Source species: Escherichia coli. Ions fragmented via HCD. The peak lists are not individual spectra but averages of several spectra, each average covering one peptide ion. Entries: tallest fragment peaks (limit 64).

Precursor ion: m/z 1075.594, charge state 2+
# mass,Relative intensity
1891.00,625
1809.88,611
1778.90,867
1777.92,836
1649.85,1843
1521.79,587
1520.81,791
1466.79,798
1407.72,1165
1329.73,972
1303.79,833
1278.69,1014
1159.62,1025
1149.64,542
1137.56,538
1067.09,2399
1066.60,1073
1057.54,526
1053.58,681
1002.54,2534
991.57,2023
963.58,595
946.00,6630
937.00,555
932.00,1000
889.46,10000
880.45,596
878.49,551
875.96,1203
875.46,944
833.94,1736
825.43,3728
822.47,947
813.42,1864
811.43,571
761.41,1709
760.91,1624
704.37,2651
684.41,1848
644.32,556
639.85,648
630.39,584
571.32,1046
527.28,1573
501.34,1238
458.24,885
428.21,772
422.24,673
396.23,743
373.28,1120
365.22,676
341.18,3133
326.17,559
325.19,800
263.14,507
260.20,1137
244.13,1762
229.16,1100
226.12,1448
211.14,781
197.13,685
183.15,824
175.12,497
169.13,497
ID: TRAEILHGISAEELEQLIK 99%
Modified residues: none
Chemical formula: C94H160N26O31
Theoretical neutral mass: 2149.1743 Da
Share of listed intensity explained: 65%
Bonds covered: 14 of 18
Fragment ions:
mz,ion
260.20,y2
373.28,y3
501.34,y4
630.39,y5
1159.62,y10
1329.73,y12
1466.79,y13
458.24,b4
571.32,b5
684.41,b6
878.49,b8
991.57,b9
1149.64,b11
1278.69,b12
639.85,b12++
1407.72,b13
704.37,b13++
1520.81,b14
760.91,b14++
1649.85,b15
825.43,b15++
1777.92,b16
889.46,b16++
1891.00,b17
946.00,b17++
1002.54,b18++
880.45,b16-H2O++
937.00,b17-H2O++
963.58,a9
1066.60,prec-H2O++
1067.09,prec-NH3++
761.41,b14++ 13C
1778.90,b16 13C